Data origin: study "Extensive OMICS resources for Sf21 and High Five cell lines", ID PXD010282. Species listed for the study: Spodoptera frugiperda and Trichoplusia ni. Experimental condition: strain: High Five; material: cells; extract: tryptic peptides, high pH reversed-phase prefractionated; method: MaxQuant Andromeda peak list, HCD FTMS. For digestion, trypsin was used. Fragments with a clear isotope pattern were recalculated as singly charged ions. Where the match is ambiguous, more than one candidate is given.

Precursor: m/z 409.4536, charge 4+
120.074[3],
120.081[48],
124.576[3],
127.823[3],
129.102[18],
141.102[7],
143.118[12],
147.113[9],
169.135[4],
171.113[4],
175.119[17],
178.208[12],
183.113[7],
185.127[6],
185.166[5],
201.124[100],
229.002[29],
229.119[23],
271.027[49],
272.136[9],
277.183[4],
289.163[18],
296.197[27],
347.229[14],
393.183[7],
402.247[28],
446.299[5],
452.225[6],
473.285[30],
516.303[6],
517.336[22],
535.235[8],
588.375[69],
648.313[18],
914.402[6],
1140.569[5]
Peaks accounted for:
175.12 → y1
289.16 → y2
402.25 → y3
473.29 → y4
452.23 → b4
393.18 → b7(2+)
914.40 → b8
272.14 → y2-17
120.08 → imm. F
Best match: KGEHFGEEFTAINR, probability 99%
PTMs: none
Precursor error: +0.3 ppm
Source protein: Glutathione S-transferase theta-1-like (LOC113501724, A0A7E5WE58)
Taxon: Trichoplusia ni
Order not fixed by the main ion series: K1-H4, F5-E7, F9-T10